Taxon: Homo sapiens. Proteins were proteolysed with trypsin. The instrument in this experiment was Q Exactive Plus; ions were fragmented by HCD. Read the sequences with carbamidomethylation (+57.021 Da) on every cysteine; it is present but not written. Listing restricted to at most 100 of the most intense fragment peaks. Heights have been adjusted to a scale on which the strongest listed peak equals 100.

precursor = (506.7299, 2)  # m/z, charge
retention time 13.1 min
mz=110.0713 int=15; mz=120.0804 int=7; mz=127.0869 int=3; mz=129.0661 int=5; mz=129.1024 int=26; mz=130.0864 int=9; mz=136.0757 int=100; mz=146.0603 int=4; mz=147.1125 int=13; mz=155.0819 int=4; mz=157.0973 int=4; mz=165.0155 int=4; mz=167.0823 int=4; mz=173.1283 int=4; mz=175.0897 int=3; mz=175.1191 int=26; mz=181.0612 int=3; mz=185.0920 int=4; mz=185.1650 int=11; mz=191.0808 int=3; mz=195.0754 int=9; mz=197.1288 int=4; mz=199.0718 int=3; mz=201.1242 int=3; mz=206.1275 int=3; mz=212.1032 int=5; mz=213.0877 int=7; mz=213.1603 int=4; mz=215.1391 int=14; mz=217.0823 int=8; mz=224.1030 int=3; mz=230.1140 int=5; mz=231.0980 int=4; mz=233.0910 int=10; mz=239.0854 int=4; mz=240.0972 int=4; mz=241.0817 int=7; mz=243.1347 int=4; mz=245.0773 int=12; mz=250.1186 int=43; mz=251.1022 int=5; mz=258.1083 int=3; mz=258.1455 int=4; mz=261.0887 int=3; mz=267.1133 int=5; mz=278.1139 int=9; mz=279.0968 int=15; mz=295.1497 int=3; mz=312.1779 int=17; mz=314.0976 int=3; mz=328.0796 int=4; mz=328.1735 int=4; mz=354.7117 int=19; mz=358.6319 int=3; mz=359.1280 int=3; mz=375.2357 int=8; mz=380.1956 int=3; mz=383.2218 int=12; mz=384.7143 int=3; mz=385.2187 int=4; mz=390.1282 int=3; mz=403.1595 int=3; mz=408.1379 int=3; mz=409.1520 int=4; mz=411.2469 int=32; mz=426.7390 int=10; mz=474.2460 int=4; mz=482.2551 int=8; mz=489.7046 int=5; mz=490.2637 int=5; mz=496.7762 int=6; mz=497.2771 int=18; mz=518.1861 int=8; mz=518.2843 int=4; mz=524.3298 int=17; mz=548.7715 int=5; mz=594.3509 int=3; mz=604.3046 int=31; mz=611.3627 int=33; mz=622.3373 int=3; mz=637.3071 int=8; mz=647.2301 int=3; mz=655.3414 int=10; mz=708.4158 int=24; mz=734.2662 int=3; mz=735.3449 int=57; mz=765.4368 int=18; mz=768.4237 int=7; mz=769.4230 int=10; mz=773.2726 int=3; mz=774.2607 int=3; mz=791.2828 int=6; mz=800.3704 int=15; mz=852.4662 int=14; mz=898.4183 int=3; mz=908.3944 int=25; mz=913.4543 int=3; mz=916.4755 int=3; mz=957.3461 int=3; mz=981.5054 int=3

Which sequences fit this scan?
NYMNDSLR (prob. 99%)

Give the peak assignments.
m/z 136.0757: imm Y
m/z 735.3449: y6
m/z 250.1186: a2
m/z 604.3046: y5
m/z 175.1191: y1
m/z 278.1139: b2
m/z 375.2357: y3
m/z 490.2637: y4
m/z 409.1520: b3
m/z 261.0887: b2-NH3
m/z 898.4183: y7

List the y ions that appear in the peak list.
y1, y3, y4, y5, y6 and y7.

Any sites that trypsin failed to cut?
No site was missed.